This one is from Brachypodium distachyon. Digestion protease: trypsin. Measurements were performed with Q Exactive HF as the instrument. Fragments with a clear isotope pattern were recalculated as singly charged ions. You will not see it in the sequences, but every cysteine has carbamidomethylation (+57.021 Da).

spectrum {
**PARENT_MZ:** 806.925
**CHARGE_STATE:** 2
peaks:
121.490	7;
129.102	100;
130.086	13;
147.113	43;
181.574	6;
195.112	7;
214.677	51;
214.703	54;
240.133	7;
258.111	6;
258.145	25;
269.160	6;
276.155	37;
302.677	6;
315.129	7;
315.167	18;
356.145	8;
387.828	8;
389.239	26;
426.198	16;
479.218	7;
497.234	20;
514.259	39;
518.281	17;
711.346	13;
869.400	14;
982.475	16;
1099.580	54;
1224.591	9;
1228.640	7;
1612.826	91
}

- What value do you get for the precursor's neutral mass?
  Result 1611.835 Da; calc: (m/z − 1.00728) × 2.

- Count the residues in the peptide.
  14 residues.

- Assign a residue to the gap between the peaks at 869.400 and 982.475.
  Difference 113.075, in line with leucine or isoleucine (L/I) (residue mass 113.084).

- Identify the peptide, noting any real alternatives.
  KADAQPEEIIEIEK
Match confidence: 99%
Close rivals: none in contention

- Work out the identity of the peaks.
  y1-H2O+ (129.102); y9+ (1099.580); y1+ (147.113); b5+ (514.259); y2+ (276.155); y3+ (389.239); y2-H2O+ (258.145); b5-NH3+ (497.234); b3+ (315.167); y4+ (518.281); b9+ (982.475); b8-H2O++ (426.198); b8+ (869.400); y1-NH3+ (130.086); b11+ (1224.591); internal-PEE (356.145); internal-DAQ (315.129)

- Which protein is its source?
  Small ribosomal subunit protein bS20c (LOC100837078, I1HQD2), residues 119 to 132.

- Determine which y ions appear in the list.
  y1, y2, y3, y4 and y9.